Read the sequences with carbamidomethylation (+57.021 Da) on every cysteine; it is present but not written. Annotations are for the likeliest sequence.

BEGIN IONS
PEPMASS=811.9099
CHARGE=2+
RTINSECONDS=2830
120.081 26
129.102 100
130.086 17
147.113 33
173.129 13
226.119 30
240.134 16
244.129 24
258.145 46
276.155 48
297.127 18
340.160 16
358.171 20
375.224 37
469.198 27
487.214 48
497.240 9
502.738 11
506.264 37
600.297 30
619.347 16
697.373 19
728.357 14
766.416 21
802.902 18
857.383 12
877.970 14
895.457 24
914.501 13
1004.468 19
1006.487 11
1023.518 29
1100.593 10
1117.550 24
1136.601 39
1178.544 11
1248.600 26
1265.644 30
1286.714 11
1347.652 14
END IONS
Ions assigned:
120.081 imm F
129.102 y1-H2O
130.086 y1-NH3
147.113 y1
244.129 internal DK
258.145 y2-H2O
276.155 y2
340.160 b4-H2O
358.171 b4
375.224 y3
487.214 b5
502.738 b9 2+
506.264 y4
600.297 b6
619.347 y5
697.373 y11 2+
728.357 b7
766.416 y6
802.902 parent-H2O 2+
895.457 y7
1004.468 b9
1006.487 y8-NH3
1023.518 y8
1117.550 b10
1136.601 y9
1248.600 b11
1265.644 y10
1347.652 b12
Match: GGDKELQEFLMVEK (prob. 0.99)
Chemical formula: C71H115N17O24S
Calculated monoisotopic mass: 1621.8022 Da
Precursor error: +1.9 ppm
Bond coverage: 11 of 13
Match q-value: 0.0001
Species: Psylliodes chrysocephalus
Stretches of unproven order: G1-D3

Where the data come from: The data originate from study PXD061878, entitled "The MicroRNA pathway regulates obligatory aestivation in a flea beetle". The analysed material came from Psylliodes chrysocephalus. Conditions of this sample: material: whole body, adult females (pool of 4). The peptides come from proteins digested with trypsin. The spectra come from Q Exactive, and fragmentation was by HCD.